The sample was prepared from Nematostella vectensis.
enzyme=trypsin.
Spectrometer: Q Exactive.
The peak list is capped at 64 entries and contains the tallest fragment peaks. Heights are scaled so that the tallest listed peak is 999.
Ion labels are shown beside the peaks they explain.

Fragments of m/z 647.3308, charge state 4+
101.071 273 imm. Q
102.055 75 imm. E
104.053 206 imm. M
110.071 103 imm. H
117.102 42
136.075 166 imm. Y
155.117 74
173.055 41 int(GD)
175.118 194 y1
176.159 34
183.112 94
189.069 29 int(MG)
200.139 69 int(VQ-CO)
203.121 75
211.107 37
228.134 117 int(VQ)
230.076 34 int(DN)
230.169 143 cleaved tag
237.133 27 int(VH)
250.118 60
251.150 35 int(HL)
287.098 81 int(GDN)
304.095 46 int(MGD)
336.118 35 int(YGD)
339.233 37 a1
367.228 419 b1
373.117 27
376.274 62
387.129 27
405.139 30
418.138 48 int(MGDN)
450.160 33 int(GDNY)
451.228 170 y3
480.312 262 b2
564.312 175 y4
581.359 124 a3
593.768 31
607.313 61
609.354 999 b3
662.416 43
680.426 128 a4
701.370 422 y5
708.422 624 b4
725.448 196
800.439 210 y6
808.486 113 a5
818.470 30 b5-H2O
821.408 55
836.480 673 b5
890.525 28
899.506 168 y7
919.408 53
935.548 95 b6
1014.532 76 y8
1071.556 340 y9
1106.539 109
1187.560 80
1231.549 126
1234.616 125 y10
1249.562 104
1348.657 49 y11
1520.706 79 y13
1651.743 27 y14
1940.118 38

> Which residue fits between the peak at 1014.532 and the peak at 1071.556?
They sit 57.024 apart, and that matches glycine (G) (residue mass 57.021).

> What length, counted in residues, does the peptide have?
Residue count: 20.

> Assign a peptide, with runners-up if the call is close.
#1 [TMT6plex]-HIEVQVMGDNYGDVVHLFER, firm, 99%

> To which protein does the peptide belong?
Pyruvate carboxylase (NEMVEDRAFT_v1g178585, A7RIZ1), residues 257 to 276 (not unique: other genes encoding it, 2).

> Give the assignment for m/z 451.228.
m/z 451.228 is due to y3, that is, the last 3 residues (FER), charge 1+.